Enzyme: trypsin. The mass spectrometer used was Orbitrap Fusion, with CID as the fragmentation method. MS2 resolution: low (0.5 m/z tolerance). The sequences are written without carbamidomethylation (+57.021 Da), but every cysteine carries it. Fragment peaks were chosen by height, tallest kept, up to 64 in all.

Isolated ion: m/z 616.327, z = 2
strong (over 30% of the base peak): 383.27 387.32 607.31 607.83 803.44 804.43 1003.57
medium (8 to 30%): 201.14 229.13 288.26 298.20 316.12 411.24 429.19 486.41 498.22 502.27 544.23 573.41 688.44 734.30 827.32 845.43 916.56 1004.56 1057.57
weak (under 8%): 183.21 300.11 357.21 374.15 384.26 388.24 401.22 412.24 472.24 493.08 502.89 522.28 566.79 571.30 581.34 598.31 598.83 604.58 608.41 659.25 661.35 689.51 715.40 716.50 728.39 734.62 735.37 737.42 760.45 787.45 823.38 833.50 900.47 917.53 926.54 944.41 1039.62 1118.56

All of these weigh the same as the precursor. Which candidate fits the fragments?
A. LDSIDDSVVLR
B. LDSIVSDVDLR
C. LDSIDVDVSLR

LDSIDDSVVLR, option A. b and y ions matched in the spectrum: 18 for A, 11 for B and 13 for C.

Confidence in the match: 0.99
Peak labels: 201.14: a2; 229.13: b2; 288.26: y2; 298.20: b3-H2O; 316.12: b3; 387.32: y3; 388.24: y3 isotope; 401.22: a4; 411.24: b4-H2O; 429.19: b4; 486.41: y4; 502.27: y9++; 544.23: b5; 573.41: y5; 607.31: precursor-H2O++; 659.25: b6; 688.44: y6; 689.51: y6 isotope; 728.39: b7-H2O; 803.44: y7; 804.43: y7 isotope; 827.32: b8-H2O; 845.43: b8; 916.56: y8; 917.53: y8 isotope; 926.54: b9-H2O; 944.41: b9; 1003.57: y9; 1004.56: y9 isotope; 1039.62: b10-H2O; 1057.57: b10; 1118.56: y10